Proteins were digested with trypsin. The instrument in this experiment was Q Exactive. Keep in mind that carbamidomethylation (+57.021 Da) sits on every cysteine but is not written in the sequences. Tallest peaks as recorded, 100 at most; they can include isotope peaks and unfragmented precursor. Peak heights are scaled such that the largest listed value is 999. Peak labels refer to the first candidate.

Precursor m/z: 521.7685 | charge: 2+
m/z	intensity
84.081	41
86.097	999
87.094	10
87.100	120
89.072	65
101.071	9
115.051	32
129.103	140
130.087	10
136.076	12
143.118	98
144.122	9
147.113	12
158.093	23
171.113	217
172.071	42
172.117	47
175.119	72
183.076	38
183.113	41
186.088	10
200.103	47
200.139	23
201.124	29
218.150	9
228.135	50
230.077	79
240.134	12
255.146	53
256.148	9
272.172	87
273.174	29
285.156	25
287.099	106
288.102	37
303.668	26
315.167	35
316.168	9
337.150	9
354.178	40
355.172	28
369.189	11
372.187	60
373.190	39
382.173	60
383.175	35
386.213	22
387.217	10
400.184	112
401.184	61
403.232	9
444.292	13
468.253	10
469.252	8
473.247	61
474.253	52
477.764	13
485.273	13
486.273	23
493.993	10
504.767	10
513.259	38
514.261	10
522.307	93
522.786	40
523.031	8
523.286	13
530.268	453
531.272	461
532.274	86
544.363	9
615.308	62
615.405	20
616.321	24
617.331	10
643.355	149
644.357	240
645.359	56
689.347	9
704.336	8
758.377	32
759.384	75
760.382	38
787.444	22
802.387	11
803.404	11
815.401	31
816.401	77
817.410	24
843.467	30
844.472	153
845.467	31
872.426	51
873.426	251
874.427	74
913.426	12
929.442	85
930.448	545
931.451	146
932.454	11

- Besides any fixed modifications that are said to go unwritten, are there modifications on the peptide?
  None.

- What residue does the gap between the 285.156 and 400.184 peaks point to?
  gap=115.028; residue=aspartate (D); residue mass=115.027

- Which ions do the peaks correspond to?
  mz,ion
175.12,y1 +R
272.17,y2 +P
386.21,y3 +N
473.25,y4 +S
530.27,y5 +G
643.36,y6 +I
758.38,y7 +D
815.40,y8 +G
872.43,y9 +G
929.44,y10 +G
171.11,b2 +LG
228.14,b3 +G
285.16,b4 +G
400.18,b5 +D
158.09,y1-NH3
255.15,y2-NH3
369.19,y3-NH3
382.17,b5-H2O
143.12,a2
200.14,a3
372.19,a5
115.05,internal-GG
172.07,internal-GGG
230.08,internal-GGD
287.10,internal-GGGD
86.10,Imm-L/I
87.10,Imm-L/I iso1
144.12,a2 iso1
172.12,b2 iso1
256.15,y2-NH3 iso1
273.17,y2 iso1
288.10,internal-GGGD iso1
387.22,y3 iso1
401.18,b5 iso1

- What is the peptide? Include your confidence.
  * LGGGDIGSNPR, probability 0.99